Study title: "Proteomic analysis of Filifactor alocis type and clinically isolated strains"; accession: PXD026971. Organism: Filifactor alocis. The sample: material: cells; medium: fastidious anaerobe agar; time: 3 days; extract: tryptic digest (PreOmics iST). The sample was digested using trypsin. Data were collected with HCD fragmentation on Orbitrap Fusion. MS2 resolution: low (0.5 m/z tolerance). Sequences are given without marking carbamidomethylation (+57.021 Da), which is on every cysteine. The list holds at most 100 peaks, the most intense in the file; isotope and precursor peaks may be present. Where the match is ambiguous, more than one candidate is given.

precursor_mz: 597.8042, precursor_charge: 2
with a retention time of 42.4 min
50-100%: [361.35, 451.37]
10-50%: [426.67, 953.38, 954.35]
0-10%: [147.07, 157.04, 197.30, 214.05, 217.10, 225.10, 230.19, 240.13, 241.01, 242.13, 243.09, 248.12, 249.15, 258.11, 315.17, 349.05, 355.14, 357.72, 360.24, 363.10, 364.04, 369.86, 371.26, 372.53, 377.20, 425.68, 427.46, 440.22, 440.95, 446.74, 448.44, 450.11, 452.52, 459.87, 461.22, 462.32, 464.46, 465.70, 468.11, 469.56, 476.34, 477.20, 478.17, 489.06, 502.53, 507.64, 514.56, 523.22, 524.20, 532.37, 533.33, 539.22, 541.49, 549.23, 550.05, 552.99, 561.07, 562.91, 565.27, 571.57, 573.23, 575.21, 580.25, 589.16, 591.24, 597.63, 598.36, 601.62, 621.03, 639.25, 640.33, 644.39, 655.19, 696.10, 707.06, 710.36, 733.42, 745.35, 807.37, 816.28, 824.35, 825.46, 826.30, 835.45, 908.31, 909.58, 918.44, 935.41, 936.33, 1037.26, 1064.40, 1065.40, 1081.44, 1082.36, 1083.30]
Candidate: IQENAYLDTK
Conf.: confident
Mods: none
Molecular formula: C52H83N13O19
Monoisotopic mass: 1193.5928 Da
Mass error: +0.9 ppm
Backbone bonds with an ion: 8 of 9
Protein's organism: Filifactor alocis
Measured neutral mass: 1193.594 Da
Residues the ladder does not order: T9-K10
Peaks accounted for: 248.12 [y2], 363.10 [y3], 476.34 [y4], 639.25 [y5], 710.36 [y6], 824.35 [y7], 953.38 [y8], 1081.44 [y9], 242.13 [b2], 935.41 [y8-H2O], 1064.40 [y9-NH3], 532.37 [y9-H2O²⁺], 225.10 [b2-NH3], 364.04 [y3 13C], 477.20 [y4 13C], 640.33 [y5 13C], 825.46 [y7 13C], 954.35 [y8 13C], 1065.40 [y9-NH3 13C], 1082.36 [y9 13C]